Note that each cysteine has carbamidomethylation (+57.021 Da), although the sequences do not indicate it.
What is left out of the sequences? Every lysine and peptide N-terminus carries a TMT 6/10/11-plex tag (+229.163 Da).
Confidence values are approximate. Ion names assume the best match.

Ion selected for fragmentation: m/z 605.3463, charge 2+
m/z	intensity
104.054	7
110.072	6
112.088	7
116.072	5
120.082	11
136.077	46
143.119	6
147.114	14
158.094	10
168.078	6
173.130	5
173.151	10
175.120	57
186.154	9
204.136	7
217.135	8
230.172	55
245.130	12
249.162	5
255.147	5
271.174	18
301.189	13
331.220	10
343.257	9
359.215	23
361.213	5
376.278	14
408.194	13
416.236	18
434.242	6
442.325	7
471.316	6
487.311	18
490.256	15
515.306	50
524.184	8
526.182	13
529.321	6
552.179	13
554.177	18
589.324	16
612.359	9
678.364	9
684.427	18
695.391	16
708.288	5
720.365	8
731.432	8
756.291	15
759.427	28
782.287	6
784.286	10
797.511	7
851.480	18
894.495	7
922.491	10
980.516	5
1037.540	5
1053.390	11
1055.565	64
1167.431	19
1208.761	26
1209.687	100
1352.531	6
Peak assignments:
175.120	y1
695.391	y5
851.480	y7
359.215	b1
416.236	b2
515.306	b3
612.359	b4
759.427	b5
922.491	b6
158.094	y1-NH3
434.242	y3-NH3
678.364	y5-NH3
331.220	a1
487.311	a3
731.432	a5
894.495	a6
1209.687	p
408.194	internal-PFY
112.088	imm. R-NH3
120.082	imm. F
136.077	imm. Y
230.172	intact tag
Best match: EGVPFYLR - very strong
Precursor error: +2.0 ppm
Backbone bonds with an ion: 7 of 7
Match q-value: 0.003
From protein: Glucose-6-phosphate 1-dehydrogenase (zwf3, Q0JY26)
Neutral mass: 1208.678 Da
Order not fixed by the main ion series: none

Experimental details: The origin of the sample is Cupriavidus necator H16. Sample details: strain: H16; material: cells. Protease for the digest: trypsin. What were the spectra measured on? Q Exactive. These are deconvoluted peaks, so an ion of higher charge, the precursor included, can appear at its 1+ m/z.